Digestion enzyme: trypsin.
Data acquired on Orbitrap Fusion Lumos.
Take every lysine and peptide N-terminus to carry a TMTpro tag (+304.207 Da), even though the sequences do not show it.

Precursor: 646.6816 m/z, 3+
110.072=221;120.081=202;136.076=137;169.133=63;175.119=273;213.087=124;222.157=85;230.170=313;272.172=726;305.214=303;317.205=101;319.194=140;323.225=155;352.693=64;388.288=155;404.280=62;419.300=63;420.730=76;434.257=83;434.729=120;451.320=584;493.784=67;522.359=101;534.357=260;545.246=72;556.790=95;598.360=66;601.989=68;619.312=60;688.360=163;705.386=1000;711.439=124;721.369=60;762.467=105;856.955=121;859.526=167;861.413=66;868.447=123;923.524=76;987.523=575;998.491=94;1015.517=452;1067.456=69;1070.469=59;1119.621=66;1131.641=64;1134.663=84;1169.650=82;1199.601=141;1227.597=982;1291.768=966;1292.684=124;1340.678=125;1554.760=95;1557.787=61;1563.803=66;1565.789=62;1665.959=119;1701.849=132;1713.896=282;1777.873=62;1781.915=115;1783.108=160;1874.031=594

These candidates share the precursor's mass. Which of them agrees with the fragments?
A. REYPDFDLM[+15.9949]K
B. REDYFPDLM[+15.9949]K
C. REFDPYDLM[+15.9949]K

Option B: REDYFPDLM[+15.9949]K. Matching the b and y ions to the spectrum gives 6 for A, 11 for B and 6 for C.

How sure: very high, 99%
Fragment annotation:
y1: 451.32
y2: 598.36
y3: 711.44
y5: 923.52
b3: 705.39
b4: 868.45
b4(2+): 434.73
b5: 1015.52
b6(2+): 556.79
b7: 1227.60
b8: 1340.68
y2-CH4SO: 534.36
y4-CH4SO: 762.47
y5-CH4SO: 859.53
y7-CH4SO: 1169.65
b3-NH3: 688.36
b5-NH3: 998.49
a5: 987.52
a7: 1199.60
immonium F: 120.08
immonium Y: 136.08
tag ion: 305.21